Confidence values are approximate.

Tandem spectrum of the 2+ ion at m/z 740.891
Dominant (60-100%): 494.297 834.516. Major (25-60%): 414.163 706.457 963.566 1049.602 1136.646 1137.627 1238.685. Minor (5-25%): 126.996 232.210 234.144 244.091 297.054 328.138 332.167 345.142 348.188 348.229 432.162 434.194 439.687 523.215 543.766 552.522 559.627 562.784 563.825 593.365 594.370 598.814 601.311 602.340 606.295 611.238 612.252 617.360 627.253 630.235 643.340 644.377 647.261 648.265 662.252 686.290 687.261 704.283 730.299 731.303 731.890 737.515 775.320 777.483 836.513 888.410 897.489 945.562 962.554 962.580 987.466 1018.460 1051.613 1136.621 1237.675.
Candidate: (cam)-ADTSSQGALVFLSK
Posterior probability: 0.70
Precursor neutral mass: 1479.767 Da
Fragment matches: 234.144 (y2), 244.091 (b2), 345.142 (b3), 348.188 (int FLS), 414.163 (b4-H2O), 494.297 (y4), 593.365 (y5), 630.235 (b6-NH3), 647.261 (b6), 687.261 (b7-NH3), 704.283 (b7), 706.457 (y6), 731.890 (parent-H2O++), 775.320 (b8), 777.483 (y7), 834.516 (y8), 888.410 (b9), 962.554 (y9), 987.466 (b10), 1049.602 (y10), 1136.621 (y11), 1237.675 (y12), 1238.685 (y12 M+1)

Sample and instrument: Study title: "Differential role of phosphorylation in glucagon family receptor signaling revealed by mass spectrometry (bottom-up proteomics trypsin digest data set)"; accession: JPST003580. This sample is of Homo sapiens origin. Sample conditions: strain: FreeStyle 293-F; material: cells; treatment: biotinylated GCGR antagonist; dose: 1 µM; time: 10 min. The peptides result from digestion with trypsin.